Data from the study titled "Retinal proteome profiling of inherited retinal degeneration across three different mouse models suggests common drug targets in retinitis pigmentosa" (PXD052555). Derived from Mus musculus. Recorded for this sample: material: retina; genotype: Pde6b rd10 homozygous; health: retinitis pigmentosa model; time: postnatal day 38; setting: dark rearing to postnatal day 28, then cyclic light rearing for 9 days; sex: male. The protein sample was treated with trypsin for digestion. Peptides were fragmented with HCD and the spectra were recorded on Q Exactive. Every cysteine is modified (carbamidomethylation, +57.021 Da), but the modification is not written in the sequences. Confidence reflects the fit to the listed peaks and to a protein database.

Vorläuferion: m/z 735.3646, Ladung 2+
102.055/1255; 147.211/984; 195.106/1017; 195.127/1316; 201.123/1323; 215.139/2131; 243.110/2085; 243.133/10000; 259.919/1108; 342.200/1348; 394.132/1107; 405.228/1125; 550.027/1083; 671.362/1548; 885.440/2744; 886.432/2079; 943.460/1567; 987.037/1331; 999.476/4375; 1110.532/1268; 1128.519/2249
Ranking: {"LEVEGGPGEQAQQK": 0.90}
Monoisotopic mass: 1468.7158 Da
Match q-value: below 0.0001
From protein: Transcription elongation factor A protein-like 5 (Tceal5, Q8CCT4)
Protein positions: 47-60
Neutral mass: 1468.715 Da
What each peak is:
102.055/1255 immonium E; 147.211/984 ?; 195.106/1017 ?; 195.127/1316 ?; 201.123/1323 ?; 215.139/2131 a_2; 243.110/2085 ?; 243.133/10000 b_2; 259.919/1108 ?; 342.200/1348 b_3; 394.132/1107 ?; 405.228/1125 ?; 550.027/1083 ?; 671.362/1548 ?; 885.440/2744 y_8; 886.432/2079 ?; 943.460/1567 ?; 987.037/1331 ?; 999.476/4375 y_10; 1110.532/1268 ?; 1128.519/2249 y_11